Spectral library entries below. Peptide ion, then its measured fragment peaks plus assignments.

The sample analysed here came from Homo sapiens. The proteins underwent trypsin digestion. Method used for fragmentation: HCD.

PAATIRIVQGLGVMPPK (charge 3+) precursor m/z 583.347
129.102 23 y1-H2O
130.086 12 y1-NH3
136.076 42
141.102 28 a2
147.113 20 y1
163.087 11
169.097 25 b2
181.097 9
191.082 10
191.118 13
226.155 6 y2-H2O
240.134 10 b3
244.166 31 y2
283.144 11
323.208 8 y3-H2O
330.178 18
341.218 100 y3
354.145 5
389.250 7
407.216 8
472.259 10 y4
489.763 16
504.302 12 b10^2
536.323 6
541.292 7
557.796 8
562.286 7
569.964 9
589.359 16 b12^2
598.807 72
624.893 6
628.344 7 y6
633.316 7
637.367 7
655.352 16
666.357 25
684.359 6
722.885 7
736.890 12
749.864 10
754.955 10 y14^2
755.459 13 y14^2+i
756.413 10
790.476 49 y15^2
798.457 8 y8
800.898 7
810.426 9
813.424 42
825.991 35 y16^2
881.466 7
919.527 7
976.493 21
978.511 6
1007.601 14 b10
1009.614 7
1080.669 6
1108.689 9
1129.572 8
1177.707 17 b12
1211.732 9
1239.722 22
1276.774 9 b13
1282.771 8
1310.757 21
Assignment confidence: 0.99

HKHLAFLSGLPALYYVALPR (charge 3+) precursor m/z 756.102
101.071 9
102.055 4
110.071 32 immonium H
120.081 48 immonium F
129.102 27
130.065 8
131.117 9
136.075 39 immonium Y
141.102 14 int. PA-CO
159.091 9
169.097 49 int. PA
171.112 8 int. GL
173.128 11 int. LS-CO
175.118 20 y1
183.112 4 int. LS-H2O
183.148 11 int. LP-CO
200.139 9
201.122 21 int. LS
211.143 8 int. LP
228.134 8
229.118 18
233.163 7
242.149 13
255.143 4 y2-NH3
266.160 4 b2
272.171 20 y2
282.180 27 int. LPA
341.217 8
385.255 10 y3
414.270 7
417.248 8
424.249 9 b7^2
445.245 8 int. PALY
456.294 24 y4
487.270 8 b9-H2O^2
496.276 23 b9^2
538.821 17
552.819 33 b10^2
555.363 27 y5
581.831 12 y10^2
622.861 4
636.863 17 b12^2
644.377 6
693.396 9 b13^2
718.422 51 y6
734.404 4 b6
774.931 7 b14^2
841.514 51
856.972 8
881.486 58 y7
883.477 17
901.426 10
991.549 15 b9
992.536 4
994.573 27 y8
995.560 12
1041.635 17
1042.616 12
1065.615 19 y9
1066.597 13
1076.621 8
1104.627 27 b10
1162.658 100 y10
1169.674 9
Assignment confidence: 0.99

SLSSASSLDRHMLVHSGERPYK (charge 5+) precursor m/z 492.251
173.129 100 a2
175.072 11 int. SS
201.123 20 b2
228.098 9
315.203 8
384.196 2
407.229 4 y3
414.195 4
449.714 5
470.264 5
470.737 5
478.241 6 y8-H2O^2
483.252 4
487.246 19 y8^2
506.260 8
506.755 3
518.285 4
536.781 4 y9^2
537.282 6 y13^3
538.775 2
541.280 2 b15^3
549.774 3
555.787 3
563.335 2 y4
565.038 3
565.284 5
624.317 4
628.643 3
642.326 8 y16^3
642.666 10 y16^3+i
652.325 4
658.842 3 y11^2
659.339 5 y11^2+i
665.340 7
667.836 2
671.343 25 y17^3
681.332 3
689.018 7
695.022 29 y18^3
708.333 6
718.031 4
724.031 11 y19^3
727.892 3
728.029 3
749.394 16 y6
752.380 4
767.374 3
776.419 2
818.415 3 y7-H2O
819.400 5 y7-NH3
836.426 45 y7
845.398 3
846.399 5
854.423 4 y14-NH3^2
898.417 2
955.482 3 y8-H2O
973.487 17 y8
1011.513 7
1039.534 10
1072.553 7 y9
1082.565 3
1110.572 10
1185.631 4 y10
1197.594 4
Assignment confidence: 0.99

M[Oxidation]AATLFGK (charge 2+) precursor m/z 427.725
101.072 8
104.053 13 immonium M
110.072 67
112.087 7
120.081 100 immonium F
127.087 17
128.107 19
129.102 72 y1-H2O
130.086 39 y1-NH3
136.076 21
141.102 7
143.118 7
147.113 43 y1
155.081 10 b2-CH4SO
157.097 7
171.149 25
173.129 24
175.120 30
185.092 12
185.165 13
186.124 18 y2-H2O
187.108 7 y2-NH3
191.085 34 a2
197.128 8
199.145 8
201.122 11
204.134 73 y2
215.138 10
219.080 18 b2
223.157 10
226.119 11 b3-CH4SO
228.134 17
233.165 24
234.124 9
252.109 8
255.144 11
261.160 7
268.165 12
286.144 8
296.196 7
303.204 15
335.150 11
339.202 9
351.203 42 y3
359.200 12
365.194 8
367.198 9
369.201 8
385.256 7
390.739 12
395.727 24 precursor-CH4SO^2
440.253 8 b5-CH4SO
464.283 12 y4
506.258 7
565.334 15 y5
595.233 31
636.376 17 y6
707.403 8 y7
708.316 8
715.470 8
717.395 25
724.375 8
743.439 14
780.467 11
Assignment confidence: 0.99

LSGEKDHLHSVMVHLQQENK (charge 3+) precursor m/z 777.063
101.072 18 immonium Q
110.071 76 immonium H
129.102 100 y1-H2O
130.087 22 y1-NH3
136.076 22
147.113 39 y1
173.128 29 a2
175.119 16
201.123 25 b2
215.140 17
216.099 15
226.120 16
261.155 55 y2
372.189 14 y3-H2O
440.218 14 y7-NH3^2
448.734 23 y7^2
495.259 26
500.254 18 y4-H2O
509.259 21 b9^2
518.260 15 y4
543.769 27 b10-H2O^2
552.778 20 b10^2
593.303 33 b11-H2O^2
602.311 29 b11^2
613.307 24
629.297 16 y5-NH3
630.305 30 b6
646.317 26 y5
647.329 22
656.338 17
656.842 19 y11^2
667.825 28 b12^2
668.335 20
710.361 21 y18^3
717.367 27 b13^2
725.372 22 y12^2
726.385 17
739.365 57 y19^3
749.358 15 b7-H2O
750.363 18
759.392 60 y6
765.385 18
767.371 20 b7
768.359 21
768.886 16
771.059 43 precursor-H2O^3
785.894 31 b14^2
842.439 28 b15^2
850.433 35 y14^2
852.460 14 a8
855.438 18
880.451 41 b8
896.459 68 y7
907.957 26 y15^2
908.447 21
983.494 22
995.534 29 y8
1035.010 19 b18^2
1065.537 28
1092.521 19
1096.571 17
1108.549 17 y19^2
1126.562 33 y9
1312.681 32 y11
Assignment confidence: 0.99